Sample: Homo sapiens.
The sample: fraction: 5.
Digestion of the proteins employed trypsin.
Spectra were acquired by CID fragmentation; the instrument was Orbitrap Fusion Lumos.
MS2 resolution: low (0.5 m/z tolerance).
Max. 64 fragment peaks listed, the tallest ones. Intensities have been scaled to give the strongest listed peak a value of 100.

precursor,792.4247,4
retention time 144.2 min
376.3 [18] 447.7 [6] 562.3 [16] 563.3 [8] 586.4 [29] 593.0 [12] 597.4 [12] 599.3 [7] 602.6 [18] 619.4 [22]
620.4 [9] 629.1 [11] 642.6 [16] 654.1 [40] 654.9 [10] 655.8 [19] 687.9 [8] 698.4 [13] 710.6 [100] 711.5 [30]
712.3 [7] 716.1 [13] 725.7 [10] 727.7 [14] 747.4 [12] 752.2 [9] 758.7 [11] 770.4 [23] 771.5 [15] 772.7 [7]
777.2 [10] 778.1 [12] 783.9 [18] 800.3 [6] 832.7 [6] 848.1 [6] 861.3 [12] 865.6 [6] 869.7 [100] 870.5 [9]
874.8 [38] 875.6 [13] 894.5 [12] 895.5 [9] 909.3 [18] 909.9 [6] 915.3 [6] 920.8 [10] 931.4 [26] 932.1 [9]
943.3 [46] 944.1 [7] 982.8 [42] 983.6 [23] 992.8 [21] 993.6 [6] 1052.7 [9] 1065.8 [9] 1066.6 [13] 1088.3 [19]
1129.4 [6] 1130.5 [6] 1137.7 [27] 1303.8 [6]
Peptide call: (tmt)-HEPVGVC(cam)GQIIPWNFPLVM(ox)QGWK(tmt) (99%)
Mods: a TMT 6/10/11-plex tag on the N-terminus, carbamidomethylation on C7, oxidation on M19 and a TMT 6/10/11-plex tag on K23
Molecular formula: C142[13C]8H226N34[15N]2O35S2
Precursor error: +1.1 ppm
Share of listed intensity explained: 37%
Bonds covered: 10 of 22
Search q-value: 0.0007
Protein's organism: Homo sapiens
Precursor neutral mass: 3165.670 Da
Assignments: [(376.3, "y1"), (562.3, "y2"), (619.4, "y3"), (747.4, "y4"), (894.5, "y5"), (447.7, "y5 2+"), (602.6, "y8 2+"), (874.8, "y12 2+"), (931.4, "y13 2+"), (597.4, "b9 2+"), (654.1, "b10 2+"), (710.6, "b11 2+"), (909.3, "b14 2+"), (982.8, "b15 2+"), (865.6, "y12-H2O 2+"), (563.3, "y2 iso1"), (620.4, "y3 iso1")]